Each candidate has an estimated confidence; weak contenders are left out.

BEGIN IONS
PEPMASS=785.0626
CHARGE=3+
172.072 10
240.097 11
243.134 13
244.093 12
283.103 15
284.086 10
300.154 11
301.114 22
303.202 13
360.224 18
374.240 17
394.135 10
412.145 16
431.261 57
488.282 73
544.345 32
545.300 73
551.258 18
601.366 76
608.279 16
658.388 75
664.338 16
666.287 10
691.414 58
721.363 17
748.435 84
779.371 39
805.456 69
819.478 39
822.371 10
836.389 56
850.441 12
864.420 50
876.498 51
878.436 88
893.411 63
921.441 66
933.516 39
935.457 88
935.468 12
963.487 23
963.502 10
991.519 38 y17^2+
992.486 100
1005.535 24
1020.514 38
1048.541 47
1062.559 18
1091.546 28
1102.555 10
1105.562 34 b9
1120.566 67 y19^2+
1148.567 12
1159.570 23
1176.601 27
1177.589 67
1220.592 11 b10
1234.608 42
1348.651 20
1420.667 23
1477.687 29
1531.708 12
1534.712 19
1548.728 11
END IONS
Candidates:
* IEEVTEQLYDAKANQFLADR: moderate, 65%
* something else: very low, 35%

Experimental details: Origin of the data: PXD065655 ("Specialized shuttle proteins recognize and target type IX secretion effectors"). Sample: Flavobacterium johnsoniae. Cells cross-linked with DSSO, lysed in DDM, anti-GFP agarose pull-down, short SDS-PAGE stacking, in-gel trypsin digest; nanoLC C18 50 cm, Q Exactive Plus, data-dependent top-10 HCD, label-free quantification. Cleavage enzyme: trypsin. Instrument of acquisition: Q Exactive Plus. Processing: isotope clusters collapsed and converted to charge 1; other peaks left as measured.